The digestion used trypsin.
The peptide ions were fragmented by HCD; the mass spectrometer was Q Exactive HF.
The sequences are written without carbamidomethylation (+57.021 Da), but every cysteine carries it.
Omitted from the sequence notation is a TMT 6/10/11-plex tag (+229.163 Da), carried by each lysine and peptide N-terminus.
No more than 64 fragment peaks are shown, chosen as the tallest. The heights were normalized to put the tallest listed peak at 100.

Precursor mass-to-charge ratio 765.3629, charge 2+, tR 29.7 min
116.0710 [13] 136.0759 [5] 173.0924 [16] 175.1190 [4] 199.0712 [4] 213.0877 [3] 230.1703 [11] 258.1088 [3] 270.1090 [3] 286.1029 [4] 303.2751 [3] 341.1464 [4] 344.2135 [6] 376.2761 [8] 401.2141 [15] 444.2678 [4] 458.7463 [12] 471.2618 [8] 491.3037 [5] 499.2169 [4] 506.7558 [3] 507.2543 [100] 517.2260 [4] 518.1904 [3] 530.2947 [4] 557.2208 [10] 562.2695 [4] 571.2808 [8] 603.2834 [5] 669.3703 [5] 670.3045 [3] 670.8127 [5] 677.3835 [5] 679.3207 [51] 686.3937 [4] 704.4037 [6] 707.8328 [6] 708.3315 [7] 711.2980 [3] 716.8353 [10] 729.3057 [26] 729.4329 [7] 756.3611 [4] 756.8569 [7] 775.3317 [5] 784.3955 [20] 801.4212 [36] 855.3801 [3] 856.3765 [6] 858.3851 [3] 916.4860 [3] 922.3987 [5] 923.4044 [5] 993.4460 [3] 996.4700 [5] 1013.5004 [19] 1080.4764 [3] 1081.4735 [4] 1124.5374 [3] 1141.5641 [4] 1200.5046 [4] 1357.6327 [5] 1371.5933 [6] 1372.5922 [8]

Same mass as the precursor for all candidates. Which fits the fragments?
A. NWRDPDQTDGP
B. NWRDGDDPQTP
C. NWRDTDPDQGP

Answer: A
Matching the b and y ions to the spectrum gives 15 for A, 7 for B and 10 for C.

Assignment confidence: high, 99%
Ion assignments: {"y1": 116.0710, "y2": 173.0924, "internal DP": 213.0877, "whole tag": 230.1703, "y3-H2O": 270.1090, "internal PDQ": 341.1464, "b1": 344.2135, "y5-H2O": 499.2169, "b6^2+": 507.2543, "y5": 517.2260, "b2": 530.2947, "internal PDQTD": 557.2208, "b7^2+": 571.2808, "b3-NH3": 669.3703, "b9-NH3^2+": 670.8127, "b9^2+": 679.3207, "b3": 686.3937, "b10^2+": 707.8328, "b10^2+ isotope": 708.3315, "y7-H2O": 711.2980, "y7": 729.3057, "prec-H2O^2+": 756.3611, "prec-NH3^2+": 756.8569, "b4-NH3": 784.3955, "b4": 801.4212, "b6-NH3": 996.4700, "b6": 1013.5004, "b7-NH3": 1124.5374, "b7": 1141.5641, "b9": 1357.6327}